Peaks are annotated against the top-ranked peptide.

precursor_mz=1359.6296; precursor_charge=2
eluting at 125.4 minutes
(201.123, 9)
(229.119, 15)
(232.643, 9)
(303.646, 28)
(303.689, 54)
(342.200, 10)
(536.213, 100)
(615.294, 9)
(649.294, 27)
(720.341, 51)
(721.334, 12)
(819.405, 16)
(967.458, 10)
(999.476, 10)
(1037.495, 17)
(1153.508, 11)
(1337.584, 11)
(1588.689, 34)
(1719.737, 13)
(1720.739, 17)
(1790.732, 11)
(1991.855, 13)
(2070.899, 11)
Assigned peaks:
536.21  y5
649.29  y6 +I
720.34  y7 +A
819.41  y8 +V
1037.50  y10 +AF
1588.69  y16
1719.74  y17 +M
1153.51  y23^2
229.12  b2 +DI
342.20  b3 +I
615.29  b6 +ADS
201.12  a2
1720.74  y17 isotope
Proposed peptide: DIIADSIEAAMGGHNADAFVAIGGC(cam)DK
Conf.: 90%
Also possible: none in contention
Modified residues: carbamidomethylation on C25 | Molecular formula: C114H180N32O41S2 | Calculated mass: 2717.2425 Da | Explained intensity: 66% | Source protein: Dihydroxy-acid dehydratase (ilvD, Q8DRT7) | Residues: 105-131 | Protein's organism: Streptococcus mutans | Residues the ladder does not order: D1-I2, D5-S6, I7-A10, G12-D17, A18-F19, G23-K27

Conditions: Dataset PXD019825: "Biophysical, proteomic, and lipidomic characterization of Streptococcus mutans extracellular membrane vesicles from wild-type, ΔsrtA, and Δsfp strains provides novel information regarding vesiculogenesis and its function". Biological source: Streptococcus mutans serotype C. Experimental condition: material: cytoplasmic membrane; medium: Terleckyj defined medium; genotype: wild type. Proteins were proteolysed with trypsin. The measurements were made on Q Exactive HF.